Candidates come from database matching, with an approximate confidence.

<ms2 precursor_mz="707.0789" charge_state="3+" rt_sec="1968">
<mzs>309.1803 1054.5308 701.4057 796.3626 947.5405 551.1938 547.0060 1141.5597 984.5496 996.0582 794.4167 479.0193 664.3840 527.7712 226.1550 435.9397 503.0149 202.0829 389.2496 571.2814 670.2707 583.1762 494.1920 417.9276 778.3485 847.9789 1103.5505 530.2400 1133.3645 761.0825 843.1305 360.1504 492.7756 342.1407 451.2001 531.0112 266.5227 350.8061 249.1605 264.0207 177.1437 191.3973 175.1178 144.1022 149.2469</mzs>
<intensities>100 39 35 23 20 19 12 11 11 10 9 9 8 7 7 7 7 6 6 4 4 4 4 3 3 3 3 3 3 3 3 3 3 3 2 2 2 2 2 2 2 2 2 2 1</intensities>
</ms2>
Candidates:
- KPTVSVIQGPKPGKPTDLTR, probability 90%
Error: -0.6 ppm | Intensity explained: 24% | Bonds covered: 5 of 19 | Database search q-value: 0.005 | Observed mass: 2118.215 Da
Annotated peaks: 175.1178 y1 | 226.1550 b2 | 389.2496 y3 | 492.7756 y9++ | 664.3840 y19+++ | 701.4057 parent-NH3+++ | 947.5405 y18++ | 984.5496 y9 | 996.0582 y19++

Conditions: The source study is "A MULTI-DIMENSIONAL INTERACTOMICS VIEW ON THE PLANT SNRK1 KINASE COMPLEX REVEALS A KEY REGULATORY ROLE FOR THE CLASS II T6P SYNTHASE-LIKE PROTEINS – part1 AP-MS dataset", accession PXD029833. The analysed material came from Arabidopsis thaliana. Cleaved with trypsin.